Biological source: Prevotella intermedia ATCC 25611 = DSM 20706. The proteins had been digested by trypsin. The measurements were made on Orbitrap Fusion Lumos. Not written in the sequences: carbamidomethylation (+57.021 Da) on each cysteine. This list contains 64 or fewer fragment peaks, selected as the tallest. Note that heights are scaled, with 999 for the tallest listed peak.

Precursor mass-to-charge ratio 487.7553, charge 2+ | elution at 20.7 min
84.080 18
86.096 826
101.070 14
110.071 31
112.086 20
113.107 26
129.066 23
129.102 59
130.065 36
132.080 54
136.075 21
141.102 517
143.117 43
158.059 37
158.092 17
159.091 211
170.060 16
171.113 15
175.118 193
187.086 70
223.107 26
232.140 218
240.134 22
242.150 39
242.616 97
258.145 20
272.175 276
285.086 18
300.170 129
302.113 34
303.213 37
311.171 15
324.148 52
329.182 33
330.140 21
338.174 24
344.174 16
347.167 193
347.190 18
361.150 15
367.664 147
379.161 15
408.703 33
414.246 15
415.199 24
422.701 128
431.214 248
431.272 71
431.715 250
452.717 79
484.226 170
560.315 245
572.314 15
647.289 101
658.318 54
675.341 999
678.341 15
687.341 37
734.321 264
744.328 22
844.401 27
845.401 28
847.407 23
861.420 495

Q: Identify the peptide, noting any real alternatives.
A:
1. IWDEQKR - very high, 99%

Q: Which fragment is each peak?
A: 84.08 = Imm-K-NH3; 86.10 = Imm-L/I; 101.07 = Imm-Q; 112.09 = Imm-R-NH3; 158.09 = y1-NH3; 159.09 = Imm-W; 175.12 = y1; 272.18 = a2; 300.17 = b2; 302.11 = internal WD; 303.21 = y2; 338.17 = y5 2+; 414.25 = y3-NH3; 415.20 = b3; 422.70 = y6-NH3 2+; 431.21 = y6 2+; 431.27 = y3; 431.72 = y6 2+ M+1; 560.32 = y4; 658.32 = y5-NH3; 675.34 = y5; 844.40 = y6-NH3; 845.40 = y6-NH3 M+1; 861.42 = y6

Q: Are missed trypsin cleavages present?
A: Yes, 1; the enzyme did not cut after K6.

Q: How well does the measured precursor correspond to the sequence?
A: A theoretical m/z of 487.7563 puts the error at -2.1 ppm.

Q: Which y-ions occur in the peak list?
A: y1, y2, y3, y4, y5 and y6.